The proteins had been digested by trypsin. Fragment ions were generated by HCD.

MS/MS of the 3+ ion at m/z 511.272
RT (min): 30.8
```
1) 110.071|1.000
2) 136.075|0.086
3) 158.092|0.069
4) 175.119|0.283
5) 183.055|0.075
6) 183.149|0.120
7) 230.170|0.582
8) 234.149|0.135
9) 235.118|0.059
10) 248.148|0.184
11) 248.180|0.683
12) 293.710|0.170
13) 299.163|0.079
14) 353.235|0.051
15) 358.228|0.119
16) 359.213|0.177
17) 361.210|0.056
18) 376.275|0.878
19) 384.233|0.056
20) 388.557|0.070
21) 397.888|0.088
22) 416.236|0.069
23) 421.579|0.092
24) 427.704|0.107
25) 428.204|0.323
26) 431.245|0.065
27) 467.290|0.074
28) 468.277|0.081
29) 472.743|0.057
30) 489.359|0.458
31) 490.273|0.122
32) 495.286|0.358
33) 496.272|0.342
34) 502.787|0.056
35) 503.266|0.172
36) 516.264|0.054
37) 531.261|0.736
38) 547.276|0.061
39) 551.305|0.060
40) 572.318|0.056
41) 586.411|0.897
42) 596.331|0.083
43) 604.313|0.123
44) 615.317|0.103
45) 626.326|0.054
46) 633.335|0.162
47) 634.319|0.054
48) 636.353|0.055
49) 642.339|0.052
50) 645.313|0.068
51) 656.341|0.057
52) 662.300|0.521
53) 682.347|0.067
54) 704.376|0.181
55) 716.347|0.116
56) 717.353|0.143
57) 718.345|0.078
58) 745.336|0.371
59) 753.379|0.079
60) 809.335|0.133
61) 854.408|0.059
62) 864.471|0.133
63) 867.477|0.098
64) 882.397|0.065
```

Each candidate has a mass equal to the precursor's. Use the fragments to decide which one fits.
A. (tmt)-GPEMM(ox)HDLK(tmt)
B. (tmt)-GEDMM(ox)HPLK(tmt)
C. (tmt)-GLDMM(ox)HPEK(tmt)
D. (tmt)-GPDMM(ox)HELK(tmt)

Answer: B
Matched b and y ions per candidate: 2 for A, 8 for B, 1 for C and 2 for D.

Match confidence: 98%
Fragment annotation:
m/z 376.275: y1
m/z 489.359: y2
m/z 586.411: y3
m/z 293.710: y3++
m/z 416.236: b2
m/z 531.261: b3
m/z 662.300: b4
m/z 809.335: b5
m/z 745.336: b5-CH4SO
m/z 882.397: b6-CH4SO
m/z 503.266: a3
m/z 235.118: int(HP)
m/z 110.071: Imm-H
m/z 230.170: tag ion